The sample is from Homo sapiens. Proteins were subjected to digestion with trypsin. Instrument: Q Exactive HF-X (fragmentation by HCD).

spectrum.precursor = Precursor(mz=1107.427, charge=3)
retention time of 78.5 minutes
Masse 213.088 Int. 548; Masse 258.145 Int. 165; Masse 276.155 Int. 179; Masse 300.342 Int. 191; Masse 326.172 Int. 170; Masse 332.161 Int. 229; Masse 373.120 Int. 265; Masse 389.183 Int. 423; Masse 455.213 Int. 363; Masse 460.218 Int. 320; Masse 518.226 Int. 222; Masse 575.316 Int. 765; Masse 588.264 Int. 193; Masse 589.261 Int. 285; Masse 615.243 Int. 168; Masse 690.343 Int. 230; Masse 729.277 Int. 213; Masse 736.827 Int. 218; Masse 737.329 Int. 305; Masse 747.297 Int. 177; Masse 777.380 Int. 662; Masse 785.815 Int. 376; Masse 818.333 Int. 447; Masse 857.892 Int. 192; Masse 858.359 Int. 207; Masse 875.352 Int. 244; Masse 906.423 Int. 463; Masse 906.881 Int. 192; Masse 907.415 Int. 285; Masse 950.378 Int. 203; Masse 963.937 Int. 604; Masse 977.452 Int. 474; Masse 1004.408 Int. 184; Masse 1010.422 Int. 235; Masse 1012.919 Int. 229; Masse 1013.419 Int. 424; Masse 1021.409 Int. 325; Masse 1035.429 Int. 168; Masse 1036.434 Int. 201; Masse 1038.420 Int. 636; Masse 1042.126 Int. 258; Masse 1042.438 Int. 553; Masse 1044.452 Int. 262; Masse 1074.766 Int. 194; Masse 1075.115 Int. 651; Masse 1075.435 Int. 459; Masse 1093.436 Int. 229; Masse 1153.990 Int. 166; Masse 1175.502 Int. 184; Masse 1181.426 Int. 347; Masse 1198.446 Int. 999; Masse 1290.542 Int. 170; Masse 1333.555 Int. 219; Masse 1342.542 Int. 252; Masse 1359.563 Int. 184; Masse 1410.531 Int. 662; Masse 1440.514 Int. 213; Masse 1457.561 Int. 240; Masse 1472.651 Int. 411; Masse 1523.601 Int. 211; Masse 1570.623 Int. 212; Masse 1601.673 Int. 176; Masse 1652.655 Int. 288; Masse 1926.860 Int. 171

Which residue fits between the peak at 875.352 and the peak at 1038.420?
The match is tyrosine (Y): gap 163.068, residue mass 163.063.

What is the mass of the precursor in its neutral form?
3319.259 Da, the result of (m/z minus 1.00728) times 3.

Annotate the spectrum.
mz,ion
213.088,internal PD
258.145,y2-H2O
276.155,y2
326.172,internal PDL
332.161,b3
373.120,internal C(cam)PD
389.183,internal PYQ
455.213,internal PDLE
460.218,b4
518.226,internal PYQE
575.316,y5
588.264,y11-H3PO4(2+)
589.261,b5
690.343,y6
729.277,y13-H3PO4(2+)
747.297,internal PYQEND
777.380,y7
785.815,y14-H3PO4(2+)
818.333,b7
875.352,b8
906.423,y8
906.881,y16-H3PO4(2+)
977.452,y9
1010.422,a9
1012.919,y18-H3PO4(2+)
1013.419,y18-H3PO4(2+)+i
1038.420,b9
1074.766,precursor-H3PO4(3+)
1175.502,y11-H3PO4
1181.426,b10-NH3
1198.446,b10
1290.542,y12-H3PO4
1410.531,b12
1457.561,y13-H3PO4
1523.601,b13
1570.623,y14-H3PO4
1652.655,b14

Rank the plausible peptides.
{"APYQENDGYC(cam)PDLELS(ph)DS(ph)EAESDGNKEK": "strong", "PAYQENDGYC(cam)PDLELS(ph)DS(ph)EAESDGNKEK": "very weak"}
These differ by one swap of neighbours.

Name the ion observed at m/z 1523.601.
The identity of the m/z 1523.601 peak is b13: the first 13 residues (APYQENDGYCPDL), charge 1+.

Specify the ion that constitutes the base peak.
At m/z 1198.446 the ion is b10, which denotes the first 10 residues (APYQENDGYC), charge 1+.